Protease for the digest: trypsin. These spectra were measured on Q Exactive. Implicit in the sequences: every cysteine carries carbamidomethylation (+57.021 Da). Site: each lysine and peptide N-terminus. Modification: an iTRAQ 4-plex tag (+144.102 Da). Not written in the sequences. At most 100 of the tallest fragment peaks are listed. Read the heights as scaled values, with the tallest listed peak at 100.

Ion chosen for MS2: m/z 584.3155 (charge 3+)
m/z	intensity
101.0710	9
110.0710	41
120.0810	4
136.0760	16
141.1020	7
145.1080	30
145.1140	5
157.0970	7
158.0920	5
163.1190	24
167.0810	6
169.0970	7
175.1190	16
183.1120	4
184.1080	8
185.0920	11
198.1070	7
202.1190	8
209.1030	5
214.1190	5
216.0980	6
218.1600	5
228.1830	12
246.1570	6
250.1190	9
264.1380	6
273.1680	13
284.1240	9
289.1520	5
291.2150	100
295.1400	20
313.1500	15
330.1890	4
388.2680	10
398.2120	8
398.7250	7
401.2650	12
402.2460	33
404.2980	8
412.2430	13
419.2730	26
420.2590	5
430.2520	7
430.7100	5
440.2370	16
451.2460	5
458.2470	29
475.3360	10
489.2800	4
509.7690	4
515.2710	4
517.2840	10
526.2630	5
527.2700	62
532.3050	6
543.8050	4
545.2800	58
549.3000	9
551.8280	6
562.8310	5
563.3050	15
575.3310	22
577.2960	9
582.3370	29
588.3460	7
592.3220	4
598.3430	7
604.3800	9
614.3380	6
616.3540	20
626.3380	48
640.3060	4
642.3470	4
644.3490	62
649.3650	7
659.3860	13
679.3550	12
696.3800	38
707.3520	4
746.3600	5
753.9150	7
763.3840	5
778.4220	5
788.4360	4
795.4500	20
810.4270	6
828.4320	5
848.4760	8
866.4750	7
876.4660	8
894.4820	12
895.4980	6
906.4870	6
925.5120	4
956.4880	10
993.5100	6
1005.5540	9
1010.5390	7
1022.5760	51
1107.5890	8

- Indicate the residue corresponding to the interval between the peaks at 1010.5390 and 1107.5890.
  The difference is 97.0500, which corresponds to proline (P), residue mass 97.0528.

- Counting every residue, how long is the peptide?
  Length: 13 residues.

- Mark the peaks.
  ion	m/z
imm. Q	101.0710
imm. Y	136.0760
intact tag	145.1080
int PS-CO	157.0970
int PS-H2O	167.0810
int PS	185.0920
int VN	214.1190
int QS	216.0980
b1	273.1680
y1	291.2150
int PSQ-H2O	295.1400
int PSQ	313.1500
b2	330.1890
y2-H2O	401.2650
y2-NH3	402.2460
y2	419.2730
a3	430.2520
b3-H2O	440.2370
b3	458.2470
a4	517.2840
int PSQVN	526.2630
b4-H2O	527.2700
b4	545.2800
y3	582.3370
a5	616.3540
b5-H2O	626.3380
b5	644.3490
y4-NH3	679.3550
y4	696.3800
y5-NH3	778.4220
y5	795.4500
b7-H2O	810.4270
b7	828.4320
y6-NH3	906.4870
b8	956.4880
y7-NH3	993.5100
y7	1010.5390
y8	1107.5890

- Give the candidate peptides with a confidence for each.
  QGQSVPSQVNYQK
How sure: 0.99

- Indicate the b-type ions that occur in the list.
  b1, b2, b3, b4, b5, b7 and b8.

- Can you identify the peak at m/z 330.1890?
  The ion b2 accounts for m/z 330.1890: the first 2 residues (QG), charge 1+.

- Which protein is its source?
  Fibrous sheath-interacting protein 2 (Fsip2, A2ARZ3), residues 613 to 625.